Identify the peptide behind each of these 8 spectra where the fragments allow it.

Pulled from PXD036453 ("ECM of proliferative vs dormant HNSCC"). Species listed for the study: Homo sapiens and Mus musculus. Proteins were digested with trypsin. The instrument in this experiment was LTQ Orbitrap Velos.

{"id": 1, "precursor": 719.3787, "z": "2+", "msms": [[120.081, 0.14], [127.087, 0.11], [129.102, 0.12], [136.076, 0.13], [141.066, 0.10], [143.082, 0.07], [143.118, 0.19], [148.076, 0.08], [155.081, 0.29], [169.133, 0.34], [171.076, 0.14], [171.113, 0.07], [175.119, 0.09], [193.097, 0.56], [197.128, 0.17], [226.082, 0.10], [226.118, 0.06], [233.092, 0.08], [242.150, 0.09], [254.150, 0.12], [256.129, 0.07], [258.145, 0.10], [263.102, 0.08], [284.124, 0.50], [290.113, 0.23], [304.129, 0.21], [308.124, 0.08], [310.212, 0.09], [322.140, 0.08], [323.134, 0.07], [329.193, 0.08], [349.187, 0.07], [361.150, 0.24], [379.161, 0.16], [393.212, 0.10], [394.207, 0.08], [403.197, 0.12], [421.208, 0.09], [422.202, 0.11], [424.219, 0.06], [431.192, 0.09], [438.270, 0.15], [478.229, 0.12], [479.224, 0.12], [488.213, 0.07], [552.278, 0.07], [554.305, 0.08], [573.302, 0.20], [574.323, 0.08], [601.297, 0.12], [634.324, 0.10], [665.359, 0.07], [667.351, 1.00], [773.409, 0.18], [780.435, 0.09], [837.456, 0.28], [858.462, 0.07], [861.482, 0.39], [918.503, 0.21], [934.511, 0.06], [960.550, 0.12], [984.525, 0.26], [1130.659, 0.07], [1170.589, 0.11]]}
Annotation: 175.119 y(1) +R; 329.193 y(3) +GP; 554.305 y(6) +GPA; 667.351 y(7) +P[+15.9949]; 780.435 y(8) +L; 837.456 y(9) +G; 984.525 y(10) +F; 1170.589 y(12) +GE; 634.324 y(13)++ +P; 171.113 b(2) +GL; 601.297 b(6); 143.118 a(2); 573.302 a(6); 226.118 int GPA; 284.124 int PGE; 431.192 int PGEF; 488.213 int PGEFG; 120.081 imm. F
Interpretation: GLPGEFGLP[+15.9949]GPAGPR
P(correct): 90%
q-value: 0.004

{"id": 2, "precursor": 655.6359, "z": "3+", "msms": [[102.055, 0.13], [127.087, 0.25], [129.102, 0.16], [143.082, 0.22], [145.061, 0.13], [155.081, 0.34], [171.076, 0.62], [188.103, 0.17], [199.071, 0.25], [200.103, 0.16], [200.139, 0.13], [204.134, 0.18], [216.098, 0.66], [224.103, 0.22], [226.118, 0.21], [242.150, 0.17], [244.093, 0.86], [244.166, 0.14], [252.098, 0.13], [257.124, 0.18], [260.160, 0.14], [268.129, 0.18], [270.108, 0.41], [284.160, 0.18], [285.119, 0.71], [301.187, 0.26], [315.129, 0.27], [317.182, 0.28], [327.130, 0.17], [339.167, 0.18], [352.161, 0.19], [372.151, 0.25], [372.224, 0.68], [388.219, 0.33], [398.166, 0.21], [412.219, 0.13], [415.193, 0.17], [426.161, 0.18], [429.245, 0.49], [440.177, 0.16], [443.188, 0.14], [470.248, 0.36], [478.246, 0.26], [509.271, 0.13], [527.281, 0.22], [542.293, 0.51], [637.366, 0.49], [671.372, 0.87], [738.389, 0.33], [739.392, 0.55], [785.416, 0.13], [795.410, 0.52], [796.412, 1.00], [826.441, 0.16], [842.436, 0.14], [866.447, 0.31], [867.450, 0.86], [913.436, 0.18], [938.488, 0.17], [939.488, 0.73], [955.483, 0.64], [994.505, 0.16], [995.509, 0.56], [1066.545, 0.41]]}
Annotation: 260.160 y(2) +P[+15.9949]K; 317.182 y(3) +G; 388.219 y(4) +A; 671.372 y(7) +P[+15.9949]GI; 785.416 y(8) +N; 842.436 y(9) +G; 955.483 y(10) +P[+15.9949]; 478.246 y(10)++; 270.108 b(3) +DGP; 440.177 b(5) +P[+15.9949]G; 129.102 y(1)-H2O; 242.150 y(2)-H2O; 252.098 b(3)-H2O; 145.061 a(2)
Interpretation: DGPP[+15.9949]GPAGNSGSP[+15.9949]GNP[+15.9949]GIAGP[+15.9949]K
P(correct): 30%
Other candidates: DGPP[+15.9949]GP[+15.9949]AGNSGSPGNP[+15.9949]GIAGP[+15.9949]K (prob. 5%)

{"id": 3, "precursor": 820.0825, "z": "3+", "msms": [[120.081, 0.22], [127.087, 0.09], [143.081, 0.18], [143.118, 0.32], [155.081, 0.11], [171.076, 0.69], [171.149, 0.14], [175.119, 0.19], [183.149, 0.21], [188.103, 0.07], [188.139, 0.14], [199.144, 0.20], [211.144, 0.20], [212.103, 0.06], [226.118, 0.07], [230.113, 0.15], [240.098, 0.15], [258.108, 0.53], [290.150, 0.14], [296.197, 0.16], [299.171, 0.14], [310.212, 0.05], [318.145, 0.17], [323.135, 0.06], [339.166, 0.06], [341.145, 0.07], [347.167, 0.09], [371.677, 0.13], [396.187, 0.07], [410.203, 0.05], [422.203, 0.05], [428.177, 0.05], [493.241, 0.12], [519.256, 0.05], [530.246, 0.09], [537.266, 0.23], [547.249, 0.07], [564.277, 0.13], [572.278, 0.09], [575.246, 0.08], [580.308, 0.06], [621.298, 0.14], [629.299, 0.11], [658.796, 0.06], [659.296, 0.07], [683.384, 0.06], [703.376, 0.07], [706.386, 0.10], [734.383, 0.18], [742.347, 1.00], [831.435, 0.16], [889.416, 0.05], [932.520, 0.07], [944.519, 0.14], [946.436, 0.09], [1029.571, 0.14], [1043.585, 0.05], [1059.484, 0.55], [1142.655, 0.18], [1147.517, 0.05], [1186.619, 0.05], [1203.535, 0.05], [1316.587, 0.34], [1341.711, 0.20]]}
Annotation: 175.119 y(1) +R; 347.167 y(3) +GD; 572.278 y(5) +PQ; 629.299 y(6) +G; 742.347 y(7) +P[+15.9949]; 371.677 y(7)++; 889.416 y(8) +F; 946.436 y(9) +G; 1059.484 y(10) +P[+15.9949]; 530.246 y(10)++; 1203.535 y(12) +GS; 1316.587 y(13) +P[+15.9949]; 658.796 y(13)++; 199.144 b(2) +VV; 296.197 b(3) +P; 1029.571 b(12); 1142.655 b(13) +L; 171.149 a(2); 127.087 int GP-CO; 143.081 int AA; 155.081 int GP; 171.076 int P[+15.9949]G; 183.149 int PL-CO; 211.144 int PL; 226.118 int PQ; 240.098 int P[+15.9949]GS-H2O; 258.108 int P[+15.9949]GS; 310.212 int VPL; 318.145 int P[+15.9949]GF; 396.187 int P[+15.9949]GPQ; 422.203 int P[+15.9949]GPPG; 428.177 int P[+15.9949]GSP[+15.9949]G; 493.241 int P[+15.9949]GPPGA; 575.246 int P[+15.9949]GSP[+15.9949]GF; 120.081 imm. F; 659.296 y(13)++ iso1
Interpretation: VVPLP[+15.9949]GPPGAAGLP[+15.9949]GSP[+15.9949]GFP[+15.9949]GPQGDR
P(correct): 35%
Other candidates: VVPLPGPP[+15.9949]GAAGLP[+15.9949]GSP[+15.9949]GFP[+15.9949]GPQGDR (prob. 35%)

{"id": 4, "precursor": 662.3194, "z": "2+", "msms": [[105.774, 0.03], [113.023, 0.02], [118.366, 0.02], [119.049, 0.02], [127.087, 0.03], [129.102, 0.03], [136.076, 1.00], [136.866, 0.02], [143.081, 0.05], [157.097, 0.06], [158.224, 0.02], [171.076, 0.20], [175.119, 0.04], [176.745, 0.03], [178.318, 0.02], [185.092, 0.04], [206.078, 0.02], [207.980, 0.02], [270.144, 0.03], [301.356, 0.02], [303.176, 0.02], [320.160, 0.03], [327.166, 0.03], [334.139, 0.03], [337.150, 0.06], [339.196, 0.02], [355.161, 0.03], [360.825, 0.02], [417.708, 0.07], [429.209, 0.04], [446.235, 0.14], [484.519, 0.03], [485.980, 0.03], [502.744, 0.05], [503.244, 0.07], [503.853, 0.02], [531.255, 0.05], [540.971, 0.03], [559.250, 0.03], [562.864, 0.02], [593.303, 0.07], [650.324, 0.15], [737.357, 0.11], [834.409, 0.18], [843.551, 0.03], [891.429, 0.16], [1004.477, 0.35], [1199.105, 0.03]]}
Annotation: 175.119 y(1) +R; 446.235 y(4) +P[+15.9949]GT; 593.303 y(5) +F; 650.324 y(6) +G; 737.357 y(7) +S; 834.409 y(8) +P; 417.708 y(8)++; 891.429 y(9) +G; 1004.477 y(10) +P[+15.9949]; 502.744 y(10)++; 157.097 b(2) +VG; 320.160 b(3) +Y; 429.209 y(4)-NH3; 129.102 a(2); 143.081 int P[+15.9949]G-CO; 171.076 int P[+15.9949]G; 185.092 int PS; 334.139 int GYP[+15.9949]; 355.161 int P[+15.9949]GPS; 559.250 int P[+15.9949]GPSGF; 136.076 imm. Y; 503.244 y(10)++ iso1
Interpretation: VGYP[+15.9949]GPSGFP[+15.9949]GTR
P(correct): 75%

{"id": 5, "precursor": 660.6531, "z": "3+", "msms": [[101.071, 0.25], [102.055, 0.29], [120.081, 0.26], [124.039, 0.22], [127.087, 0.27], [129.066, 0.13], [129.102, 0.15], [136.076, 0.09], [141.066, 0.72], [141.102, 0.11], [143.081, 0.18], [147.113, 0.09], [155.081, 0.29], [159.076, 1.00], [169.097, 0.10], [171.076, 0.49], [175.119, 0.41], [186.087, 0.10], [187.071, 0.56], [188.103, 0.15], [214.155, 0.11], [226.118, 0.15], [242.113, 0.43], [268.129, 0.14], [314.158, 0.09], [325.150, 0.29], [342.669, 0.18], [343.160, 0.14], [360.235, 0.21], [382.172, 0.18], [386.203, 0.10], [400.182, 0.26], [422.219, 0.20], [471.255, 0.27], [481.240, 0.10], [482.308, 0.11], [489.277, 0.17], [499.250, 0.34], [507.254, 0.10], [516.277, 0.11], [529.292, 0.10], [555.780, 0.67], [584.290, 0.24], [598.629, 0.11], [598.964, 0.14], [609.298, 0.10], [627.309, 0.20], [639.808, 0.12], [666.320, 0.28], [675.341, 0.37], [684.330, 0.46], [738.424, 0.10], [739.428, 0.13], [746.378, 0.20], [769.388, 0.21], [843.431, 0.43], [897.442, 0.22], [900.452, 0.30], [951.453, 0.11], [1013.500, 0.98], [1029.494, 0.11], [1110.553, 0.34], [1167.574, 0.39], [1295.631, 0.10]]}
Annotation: 175.119 y(1) +R; 360.235 y(3) +GK; 489.277 y(4) +E; 675.341 y(6) +GE; 746.378 y(7) +A; 843.431 y(8) +P; 422.219 y(8)++; 900.452 y(9) +G; 1013.500 y(10) +P[+15.9949]; 507.254 y(10)++; 1110.553 y(11) +P; 555.780 y(11)++; 1167.574 y(12) +G; 584.290 y(12)++; 1295.631 y(13) +Q; 897.442 y(19)++; 598.629 y(19)+++; 187.071 b(2) +GE; 639.808 y(13)-NH3++; 159.076 a(2); 127.087 int GP-CO; 129.066 int GA; 141.102 int PA-CO; 143.081 int P[+15.9949]G-CO; 155.081 int GP; 169.097 int PA; 171.076 int P[+15.9949]G; 186.087 int QG; 226.118 int GPA; 242.113 int P[+15.9949]GA; 268.129 int GPP[+15.9949]; 325.150 int GPP[+15.9949]G; 343.160 int P[+15.9949]GAT; 386.203 int TGVQ; 400.182 int P[+15.9949]GATG; 499.250 int P[+15.9949]GATGV; 101.071 imm. Q; 102.055 imm. E; 598.964 y(19)+++ iso1
Interpretation: GEP[+15.9949]GATGVQGPP[+15.9949]GPAGEEGKR
P(correct): 65%

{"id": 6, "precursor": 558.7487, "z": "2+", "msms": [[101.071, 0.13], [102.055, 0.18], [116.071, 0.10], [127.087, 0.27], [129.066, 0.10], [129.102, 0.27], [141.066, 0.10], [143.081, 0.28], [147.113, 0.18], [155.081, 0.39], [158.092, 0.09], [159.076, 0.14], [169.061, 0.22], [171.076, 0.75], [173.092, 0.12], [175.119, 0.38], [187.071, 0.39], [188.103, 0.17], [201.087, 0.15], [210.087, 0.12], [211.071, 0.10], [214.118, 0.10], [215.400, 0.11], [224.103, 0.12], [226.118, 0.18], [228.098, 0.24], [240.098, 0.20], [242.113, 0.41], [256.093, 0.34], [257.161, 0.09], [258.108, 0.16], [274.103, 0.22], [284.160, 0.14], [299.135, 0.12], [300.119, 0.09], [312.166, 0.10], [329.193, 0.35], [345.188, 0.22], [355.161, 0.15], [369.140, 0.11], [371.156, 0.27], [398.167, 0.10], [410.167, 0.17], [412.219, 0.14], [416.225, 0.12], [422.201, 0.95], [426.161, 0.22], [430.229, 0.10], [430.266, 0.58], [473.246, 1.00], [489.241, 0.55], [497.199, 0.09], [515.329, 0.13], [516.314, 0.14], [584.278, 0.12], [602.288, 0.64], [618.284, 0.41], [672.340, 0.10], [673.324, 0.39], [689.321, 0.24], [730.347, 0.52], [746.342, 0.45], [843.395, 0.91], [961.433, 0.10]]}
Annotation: 175.119 y(1) +R; 329.193 y(3) +PG; 416.225 y(4) +S; 473.246 y(5) +G; 602.288 y(6) +E; 673.324 y(7) +A; 730.347 y(8) +G; 843.395 y(9) +P[+15.9949]; 422.201 y(9)++; 187.071 b(2) +EG; 274.103 b(3) +S; 158.092 y(1)-NH3; 312.166 y(3)-NH3; 584.278 y(6)-H2O; 169.061 b(2)-H2O; 256.093 b(3)-H2O; 369.140 b(4)-H2O; 426.161 b(5)-H2O; 497.199 b(6)-H2O; 102.055 a(1); 159.076 a(2); 101.071 int GA-CO; 127.087 int PG-CO; 129.066 int GA; 143.081 int P[+15.9949]G-CO; 155.081 int PG; 171.076 int P[+15.9949]G; 173.092 int SP[+15.9949]-CO; 201.087 int SP[+15.9949]; 240.098 int GSP[+15.9949]-H2O; 242.113 int P[+15.9949]GA; 258.108 int GSP[+15.9949]; 299.135 int GSPG; 371.156 int P[+15.9949]GAE
Interpretation: EGSP[+15.9949]GAEGSPGR
P(correct): 75%

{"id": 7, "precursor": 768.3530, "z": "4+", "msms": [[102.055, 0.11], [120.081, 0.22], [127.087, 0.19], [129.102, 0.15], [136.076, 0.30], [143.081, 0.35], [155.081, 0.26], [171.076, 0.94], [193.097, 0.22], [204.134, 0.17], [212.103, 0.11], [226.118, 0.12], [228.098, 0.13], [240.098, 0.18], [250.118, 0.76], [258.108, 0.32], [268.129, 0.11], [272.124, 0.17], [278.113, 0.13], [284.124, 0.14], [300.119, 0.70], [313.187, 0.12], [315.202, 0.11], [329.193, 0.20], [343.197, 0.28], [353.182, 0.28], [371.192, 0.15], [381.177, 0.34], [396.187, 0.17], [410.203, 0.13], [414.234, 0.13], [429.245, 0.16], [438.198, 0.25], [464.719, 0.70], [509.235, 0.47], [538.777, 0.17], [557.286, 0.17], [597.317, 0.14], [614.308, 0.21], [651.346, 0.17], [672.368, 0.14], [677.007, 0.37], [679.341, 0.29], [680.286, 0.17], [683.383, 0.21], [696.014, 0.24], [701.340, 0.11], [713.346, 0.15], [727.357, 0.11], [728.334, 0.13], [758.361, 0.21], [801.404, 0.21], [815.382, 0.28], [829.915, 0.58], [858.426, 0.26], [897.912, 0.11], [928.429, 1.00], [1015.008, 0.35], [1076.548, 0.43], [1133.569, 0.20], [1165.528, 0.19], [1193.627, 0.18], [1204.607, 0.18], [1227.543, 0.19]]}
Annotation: 329.193 y(3) +GPR; 557.286 y(5) +PM; 614.308 y(6) +G; 701.340 y(7) +S; 758.361 y(8) +G; 815.382 y(9) +G; 928.429 y(10) +P[+15.9949]; 464.719 y(10)++; 1227.543 y(13) +P[+15.9949]GE; 679.341 b(8); 651.346 a(8); 228.098 int P[+15.9949]GG; 268.129 int P[+15.9949]GP; 284.124 int PGE; 300.119 int GEP[+15.9949]; 381.177 int P[+15.9949]GPP[+15.9949]; 396.187 int P[+15.9949]GPQ; 438.198 int P[+15.9949]GPP[+15.9949]G; 509.235 int P[+15.9949]GPP[+15.9949]GA; 102.055 imm. E; 120.081 imm. F
Interpretation: GLP[+15.9949]GPP[+15.9949]GAP[+15.9949]GPQGFQGPPGEP[+15.9949]GEP[+15.9949]GGSGPMGPR
P(correct): 30%

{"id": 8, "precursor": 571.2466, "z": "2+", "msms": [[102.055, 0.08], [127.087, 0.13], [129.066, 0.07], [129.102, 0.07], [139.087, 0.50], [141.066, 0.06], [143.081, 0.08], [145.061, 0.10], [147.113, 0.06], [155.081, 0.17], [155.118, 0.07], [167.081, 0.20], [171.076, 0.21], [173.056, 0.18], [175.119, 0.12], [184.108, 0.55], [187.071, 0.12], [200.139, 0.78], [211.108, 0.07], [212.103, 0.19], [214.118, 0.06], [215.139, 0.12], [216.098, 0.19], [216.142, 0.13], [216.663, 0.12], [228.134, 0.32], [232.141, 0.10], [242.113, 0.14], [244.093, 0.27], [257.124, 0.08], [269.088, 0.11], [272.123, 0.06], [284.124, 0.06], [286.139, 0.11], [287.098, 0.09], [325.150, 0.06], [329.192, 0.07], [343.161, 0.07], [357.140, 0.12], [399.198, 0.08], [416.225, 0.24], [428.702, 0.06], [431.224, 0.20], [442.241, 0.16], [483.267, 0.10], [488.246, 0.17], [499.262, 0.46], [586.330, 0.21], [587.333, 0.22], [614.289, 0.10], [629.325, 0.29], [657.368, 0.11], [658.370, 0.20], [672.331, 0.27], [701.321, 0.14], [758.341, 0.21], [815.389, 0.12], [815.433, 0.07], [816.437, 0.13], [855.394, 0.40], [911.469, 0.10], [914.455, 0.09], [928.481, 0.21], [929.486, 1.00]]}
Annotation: 175.119 y(1) +R; 232.141 y(2) +G; 442.241 y(4) +PP[+15.9949]; 499.262 y(5) +G; 614.289 y(6) +D; 701.321 y(7) +S; 758.341 y(8) +G; 855.394 y(9) +P; 173.056 b(2) +DG; 287.098 b(3) +N; 269.088 b(3)-H2O; 145.061 a(2)
Interpretation: DGNPGSDGPP[+15.9949]GR
P(correct): 45%
Other candidates: DGNPGSDGP[+15.9949]PGR (prob. 30%)